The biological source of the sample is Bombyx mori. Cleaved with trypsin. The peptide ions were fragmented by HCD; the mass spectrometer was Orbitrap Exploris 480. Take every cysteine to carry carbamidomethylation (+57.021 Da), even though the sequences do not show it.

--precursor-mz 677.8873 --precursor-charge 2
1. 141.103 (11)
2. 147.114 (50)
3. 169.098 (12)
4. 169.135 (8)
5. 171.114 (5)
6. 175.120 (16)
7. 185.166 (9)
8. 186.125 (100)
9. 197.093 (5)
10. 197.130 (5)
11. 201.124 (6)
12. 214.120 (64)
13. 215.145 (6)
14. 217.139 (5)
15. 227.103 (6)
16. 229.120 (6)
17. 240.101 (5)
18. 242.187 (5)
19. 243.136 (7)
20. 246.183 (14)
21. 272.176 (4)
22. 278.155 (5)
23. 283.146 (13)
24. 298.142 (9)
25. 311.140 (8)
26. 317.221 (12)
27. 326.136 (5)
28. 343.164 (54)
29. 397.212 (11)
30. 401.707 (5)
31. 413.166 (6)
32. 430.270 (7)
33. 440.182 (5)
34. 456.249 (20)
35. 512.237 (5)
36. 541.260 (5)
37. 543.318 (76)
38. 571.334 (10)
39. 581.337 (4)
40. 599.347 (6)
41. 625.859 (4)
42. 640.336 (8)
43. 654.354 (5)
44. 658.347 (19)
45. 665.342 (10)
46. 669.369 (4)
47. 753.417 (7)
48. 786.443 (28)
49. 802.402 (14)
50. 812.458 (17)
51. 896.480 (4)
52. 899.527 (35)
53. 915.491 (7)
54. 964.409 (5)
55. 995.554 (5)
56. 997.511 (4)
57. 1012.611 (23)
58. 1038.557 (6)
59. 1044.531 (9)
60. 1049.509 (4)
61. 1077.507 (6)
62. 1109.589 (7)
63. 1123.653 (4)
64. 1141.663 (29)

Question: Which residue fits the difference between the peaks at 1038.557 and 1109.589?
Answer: The two peaks differ by 71.032; this matches alanine (A), residue mass 71.037.

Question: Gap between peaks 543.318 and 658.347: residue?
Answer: Gap of 115.029 observed, consistent with residue mass 115.027 for aspartate (D).

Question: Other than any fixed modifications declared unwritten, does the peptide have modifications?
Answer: None.

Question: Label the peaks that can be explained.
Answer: 186.125 = a2; 543.318 = y5; 214.120 = b2; 343.164 = b3; 147.114 = y1; 899.527 = y8; 1141.663 = y10; 786.443 = y7; 1012.611 = y9; 456.249 = b4; 658.347 = y6; 812.458 = b7; 246.183 = y2; 317.221 = y3; 397.212 = internal-PEAV; 571.334 = y10(2+); 298.142 = internal-PEA; 640.336 = y6-H2O; 1109.589 = b10; 243.136 = internal-EI; 229.120 = internal-VE; 227.103 = internal-PE; 201.124 = internal-VE-CO; 1038.557 = b9; 326.136 = b3-NH3; 197.093 = b2-NH3; 242.187 = internal-LK; 171.114 = internal-AV; 1123.653 = y10-H2O; 669.369 = parent-NH3(2+)

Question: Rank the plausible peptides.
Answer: NVEILKDPEAVK (99%)
Likely also present: YFEIHNNVYR/2 at m/z 677.83, with 175.120 = y1; 311.140 = b2; 440.182 = b3; 665.342 = y5; 802.402 = y6; 915.491 = y7; 1044.531 = y8